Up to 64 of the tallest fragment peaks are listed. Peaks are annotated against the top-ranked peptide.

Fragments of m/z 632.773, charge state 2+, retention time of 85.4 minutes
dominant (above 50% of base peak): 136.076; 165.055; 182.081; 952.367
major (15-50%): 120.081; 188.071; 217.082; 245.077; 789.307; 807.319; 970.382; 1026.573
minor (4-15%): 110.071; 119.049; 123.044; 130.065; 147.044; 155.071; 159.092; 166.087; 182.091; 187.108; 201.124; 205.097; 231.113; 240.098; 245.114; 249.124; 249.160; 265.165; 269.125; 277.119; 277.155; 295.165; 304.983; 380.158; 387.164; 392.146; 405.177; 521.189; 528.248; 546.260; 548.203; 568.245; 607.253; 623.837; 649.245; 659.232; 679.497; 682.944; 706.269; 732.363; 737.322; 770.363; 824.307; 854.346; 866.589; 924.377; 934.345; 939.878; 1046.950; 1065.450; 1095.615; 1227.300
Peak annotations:
182.081,y(1) +Y
295.165,y(2) +I
245.077,b(2) +DE
392.146,b(3) +F
521.189,b(4) +E
649.245,b(5) +Q
706.269,b(6) +G
807.319,b(7) +T
970.382,b(8) +Y
277.155,y(2)-H2O
789.307,b(7)-H2O
952.367,b(8)-H2O
1065.450,b(9)-H2O
217.082,a(2)
249.124,internal EF-CO
277.119,internal EF
387.164,internal FEQ-H2O
405.177,internal FEQ
120.081,immonium F
136.076,immonium Y
Proposed peptides:
#1 DEFEQGTYIY (confidence 0.99)
Intensity explained: 53% | From protein: CCR4-NOT transcription complex subunit 3 (CNOT3, O75175) | Precursor neutral mass: 1263.531 Da

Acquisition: The sample was taken from Homo sapiens. Conditions of this sample: material: primary tumor tissue (large intestine); clinical group: colorectal adenocarcinoma; extract: HLA class I peptides (W6/32 immunoprecipitation). These are peptides measured without any protease digest. MS used: Orbitrap Ascend.